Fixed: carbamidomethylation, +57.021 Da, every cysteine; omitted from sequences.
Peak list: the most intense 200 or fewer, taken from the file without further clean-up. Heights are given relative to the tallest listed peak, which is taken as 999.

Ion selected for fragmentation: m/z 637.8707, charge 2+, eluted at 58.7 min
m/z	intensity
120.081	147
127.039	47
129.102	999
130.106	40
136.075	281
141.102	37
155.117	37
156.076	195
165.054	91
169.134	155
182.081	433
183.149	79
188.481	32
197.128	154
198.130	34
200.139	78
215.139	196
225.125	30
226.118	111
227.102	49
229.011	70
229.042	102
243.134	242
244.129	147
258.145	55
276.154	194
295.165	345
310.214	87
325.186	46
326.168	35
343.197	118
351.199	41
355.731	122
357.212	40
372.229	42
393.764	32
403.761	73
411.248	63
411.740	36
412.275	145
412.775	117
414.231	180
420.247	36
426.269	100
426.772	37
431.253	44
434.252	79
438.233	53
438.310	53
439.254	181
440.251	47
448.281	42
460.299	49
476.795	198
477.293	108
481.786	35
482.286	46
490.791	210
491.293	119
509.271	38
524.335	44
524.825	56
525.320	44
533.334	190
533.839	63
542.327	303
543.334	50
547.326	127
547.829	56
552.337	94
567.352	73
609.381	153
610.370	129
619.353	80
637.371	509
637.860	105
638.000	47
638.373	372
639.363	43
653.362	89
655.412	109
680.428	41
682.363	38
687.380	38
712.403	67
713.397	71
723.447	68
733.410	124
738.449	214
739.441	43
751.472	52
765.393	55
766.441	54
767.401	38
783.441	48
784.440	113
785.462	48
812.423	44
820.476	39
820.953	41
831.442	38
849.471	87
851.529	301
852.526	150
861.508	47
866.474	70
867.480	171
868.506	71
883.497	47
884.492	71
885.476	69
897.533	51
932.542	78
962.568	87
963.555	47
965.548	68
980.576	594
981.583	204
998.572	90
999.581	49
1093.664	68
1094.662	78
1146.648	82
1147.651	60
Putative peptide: KDVAKPVIELY
Match probability: 0.99
PTMs: none
Molecular formula: C60H99N13O17
Precursor mass error: -1.1 ppm
Bond coverage: 9 of 10
Source protein: Adenylate kinase 4, mitochondrial (AK4, P27144)
Protein positions: 175-185
Protein's organism: Homo sapiens
Precursor neutral mass: 1273.727 Da
Matched peaks: {"182.081": "y1", "295.165": "y2", "733.410": "y6", "861.508": "y7", "431.253": "y7 2+", "932.542": "y8", "1146.648": "y10", "244.129": "b2", "343.197": "b3", "414.231": "b4", "542.327": "b5", "738.449": "b7", "851.529": "b8", "426.269": "b8 2+", "980.576": "b9", "490.791": "b9 2+", "1093.664": "b10", "547.326": "b10 2+", "226.118": "b2-H2O", "227.102": "b2-NH3", "325.186": "b3-H2O", "326.168": "b3-NH3", "962.568": "b9-H2O", "963.555": "b9-NH3", "481.786": "b9-H2O 2+", "482.286": "b9-NH3 2+", "310.214": "PVI internal", "438.310": "KPVI internal", "439.254": "PVIE internal", "552.337": "PVIEL internal", "136.075": "Y immonium", "426.772": "b8 2+ iso1", "491.293": "b9 2+ iso1", "543.334": "b5 iso1", "547.829": "b10 2+ iso1", "852.526": "b8 iso1", "981.583": "b9 iso1", "1094.662": "b10 iso1", "1147.651": "y10 iso1"}

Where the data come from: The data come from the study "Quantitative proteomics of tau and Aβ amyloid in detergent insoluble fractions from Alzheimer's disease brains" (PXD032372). This sample is of Homo sapiens origin. Experimental condition: material: frontal cortex; clinical group: Alzheimer's disease. Proteolysis: Lys-N. Instrument: Orbitrap Eclipse (fragmentation by HCD).